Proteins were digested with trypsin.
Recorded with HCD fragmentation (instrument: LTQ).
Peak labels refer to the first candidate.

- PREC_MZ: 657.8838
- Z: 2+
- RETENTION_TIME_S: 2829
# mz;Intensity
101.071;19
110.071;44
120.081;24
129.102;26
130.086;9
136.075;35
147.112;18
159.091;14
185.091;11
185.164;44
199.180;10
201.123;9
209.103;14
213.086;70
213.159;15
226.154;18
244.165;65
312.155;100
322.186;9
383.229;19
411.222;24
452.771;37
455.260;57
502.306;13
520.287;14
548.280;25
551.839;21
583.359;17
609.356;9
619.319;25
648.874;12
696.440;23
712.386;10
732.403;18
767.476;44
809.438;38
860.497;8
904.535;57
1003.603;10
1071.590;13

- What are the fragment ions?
  m/z 147.112: y1
m/z 244.165: y2
m/z 455.260: y4
m/z 583.359: y5
m/z 696.440: y6
m/z 767.476: y7
m/z 904.535: y8
m/z 452.771: y8++
m/z 1003.603: y9
m/z 502.306: y9++
m/z 551.839: y10++
m/z 609.356: y11++
m/z 213.086: b2
m/z 312.155: b3
m/z 411.222: b4
m/z 548.280: b5
m/z 619.319: b6
m/z 732.403: b7
m/z 860.497: b8
m/z 1071.590: b10
m/z 129.102: y1-H2O
m/z 130.086: y1-NH3
m/z 226.154: y2-H2O
m/z 185.091: a2
m/z 383.229: a4
m/z 520.287: a5
m/z 648.874: prec-H2O++
m/z 209.103: int. HA
m/z 322.186: int. HAL
m/z 110.071: imm. H

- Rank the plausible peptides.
  PDVVHALKPNPK, probability 99%

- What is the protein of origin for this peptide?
  Catalase-3 (CAT3, Q42547), residues 152 to 163 (other genes whose proteins hold it: 3).